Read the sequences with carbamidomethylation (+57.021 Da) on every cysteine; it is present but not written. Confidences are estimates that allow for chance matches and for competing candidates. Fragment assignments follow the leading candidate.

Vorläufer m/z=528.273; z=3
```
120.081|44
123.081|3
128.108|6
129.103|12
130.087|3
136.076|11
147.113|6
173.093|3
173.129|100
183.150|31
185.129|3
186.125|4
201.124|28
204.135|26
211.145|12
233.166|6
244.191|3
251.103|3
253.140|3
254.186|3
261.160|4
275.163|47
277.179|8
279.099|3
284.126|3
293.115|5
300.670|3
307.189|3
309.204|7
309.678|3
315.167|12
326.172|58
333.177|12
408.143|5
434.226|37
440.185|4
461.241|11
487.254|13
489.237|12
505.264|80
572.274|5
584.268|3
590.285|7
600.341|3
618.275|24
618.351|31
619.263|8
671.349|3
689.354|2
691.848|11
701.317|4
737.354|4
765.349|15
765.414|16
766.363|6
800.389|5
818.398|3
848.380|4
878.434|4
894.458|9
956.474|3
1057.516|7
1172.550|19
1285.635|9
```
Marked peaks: {"y1": 147.113, "y2": 204.135, "y3": 333.177, "y4": 434.226, "y5": 505.264, "y6": 618.351, "y6^2": 309.678, "y7": 765.414, "y8": 894.458, "y9": 1057.516, "y10": 1172.550, "y11": 1285.635, "y12^2": 691.848, "b2": 201.124, "b6": 689.354, "b7": 818.398, "y1-H2O": 129.103, "y1-NH3": 130.087, "y2-H2O": 186.125, "y3-H2O": 315.167, "y5-H2O": 487.254, "y6-H2O": 600.341, "y6-H2O^2": 300.670, "b6-H2O": 671.349, "b7-H2O": 800.389, "a2": 173.129, "internal-AT": 173.093, "internal-PL-CO": 183.150, "internal-LA": 185.129, "internal-PL": 211.145, "internal-FL-CO": 233.166, "internal-DY-CO": 251.103, "internal-FL": 261.160, "internal-DY": 279.099, "internal-YE": 293.115, "internal-PLD": 326.172, "internal-DYE": 408.143, "internal-YEF": 440.185, "internal-EFLA": 461.241, "internal-PLDY": 489.237, "internal-PLDYE": 618.275, "internal-PLDYEF": 765.349, "immonium F": 120.081, "immonium Y": 136.076}
Likeliest peptide: TVPLDYEFLATEGK (99%)
PTMs: none
Formula: C73H111N15O24
Explained intensity: 84%
Bond coverage: 12 of 13
Protein match: V-set and immunoglobulin domain-containing protein 4 (VSIG4, Q9Y279)
Location: 383-396
Measured neutral mass: 1581.797 Da

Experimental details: The analysed material came from Homo sapiens. Fragmentation was done with HCD.